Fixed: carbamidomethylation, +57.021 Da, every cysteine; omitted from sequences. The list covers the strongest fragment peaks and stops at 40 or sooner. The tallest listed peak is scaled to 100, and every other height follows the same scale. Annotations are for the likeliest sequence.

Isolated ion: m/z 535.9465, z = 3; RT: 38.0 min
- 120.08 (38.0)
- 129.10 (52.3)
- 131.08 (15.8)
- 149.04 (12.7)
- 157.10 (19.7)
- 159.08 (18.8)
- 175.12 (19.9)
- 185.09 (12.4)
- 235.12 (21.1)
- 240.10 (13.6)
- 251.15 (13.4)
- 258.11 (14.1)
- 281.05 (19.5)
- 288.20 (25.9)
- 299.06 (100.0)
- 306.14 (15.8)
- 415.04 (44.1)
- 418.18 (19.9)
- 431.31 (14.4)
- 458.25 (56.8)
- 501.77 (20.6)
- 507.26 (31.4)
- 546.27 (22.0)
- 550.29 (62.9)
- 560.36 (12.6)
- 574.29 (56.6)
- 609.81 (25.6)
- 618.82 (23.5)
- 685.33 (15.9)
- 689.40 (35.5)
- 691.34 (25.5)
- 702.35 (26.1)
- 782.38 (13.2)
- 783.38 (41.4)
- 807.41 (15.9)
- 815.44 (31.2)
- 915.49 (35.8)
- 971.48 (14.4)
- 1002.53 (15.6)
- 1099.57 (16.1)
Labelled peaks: 129.10: y1-H2O+; 431.31: y3+; 458.25: y7++; 501.77: y8++; 507.26: b4+; 550.29: y9++; 560.36: y4+; 609.81: y10-H2O++; 618.82: y10++; 689.40: y5+; 691.34: b6+; 915.49: y7+; 1002.53: y8+; 1099.57: y9+
Candidate sequences:
1. [Formyl]-DLLHPSPEEEKRK, 85%
Modifications: formylation on the N-terminus | Elemental formula: C69H112N20O24 | Monoisotopic mass: 1604.8158 Da | Share of listed intensity explained: 39% | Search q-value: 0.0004 | From protein: Small ribosomal subunit protein eS27 (Rps27, Q6ZWU9) | Protein positions: 6-18 | Species: Mus musculus | Measured neutral mass: 1604.818 Da

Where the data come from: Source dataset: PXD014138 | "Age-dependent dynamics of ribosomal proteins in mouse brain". Derived from Mus musculus. The sample: strain: CD-1 IGS. Enzyme used for proteolysis: trypsin. Measured on Orbitrap Fusion.